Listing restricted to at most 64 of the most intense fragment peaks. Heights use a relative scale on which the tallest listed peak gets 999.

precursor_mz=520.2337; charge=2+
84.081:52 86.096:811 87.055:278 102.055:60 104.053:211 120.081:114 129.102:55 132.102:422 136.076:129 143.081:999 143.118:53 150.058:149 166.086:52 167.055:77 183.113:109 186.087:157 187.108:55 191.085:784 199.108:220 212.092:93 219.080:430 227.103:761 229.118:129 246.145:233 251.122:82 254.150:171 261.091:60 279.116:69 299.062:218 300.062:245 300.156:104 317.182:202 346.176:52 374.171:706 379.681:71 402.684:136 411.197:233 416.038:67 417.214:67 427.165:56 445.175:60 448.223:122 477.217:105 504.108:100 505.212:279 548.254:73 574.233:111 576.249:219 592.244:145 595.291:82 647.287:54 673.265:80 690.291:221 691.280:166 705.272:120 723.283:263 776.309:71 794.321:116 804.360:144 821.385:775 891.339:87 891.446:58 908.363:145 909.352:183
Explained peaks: 132.102 y1, 246.145 y2, 317.182 y3, 448.223 y4, 595.291 y5, 821.385 y7, 219.080 b2, 445.175 b4, 592.244 b5, 723.283 b6, 794.321 b7, 908.363 b8, 229.118 y2-NH3, 300.156 y3-NH3, 804.360 y7-NH3, 427.165 b4-H2O, 574.233 b5-H2O, 705.272 b6-H2O, 776.309 b7-H2O, 891.339 b8-NH3, 191.085 a2, 186.087 internal AN, 199.108 internal PE-CO, 227.103 internal PE, 251.122 internal FM-CO, 279.116 internal FM, 374.171 internal PEF, 505.212 internal MPEF, 576.249 internal PEFMA, 690.291 internal PEFMAN, 86.096 immonium L/I, 87.055 immonium N, 102.055 immonium E, 104.053 immonium M, 120.081 immonium F
Candidates:
1. SMPEFMANL (prob. 99%)
Elemental formula: C45H70N10O14S2; Cleavages seen: 6 of 8; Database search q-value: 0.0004; Observed mass: 1038.453 Da

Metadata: Material from Homo sapiens was analysed. Conditions of this sample: run type: fraction series; strain: SK-N-MC expressing HLA-A*02:01; material: cells; health: Ewing sarcoma; treatment: interferon gamma; dose: 100 IU/mL; time: 24 h; extract: HLA class I peptides (bb7.2 immunoprecipitation); fraction: 10. There was no protease digestion in this experiment. Fragmentation by HCD; spectra measured on Orbitrap Fusion.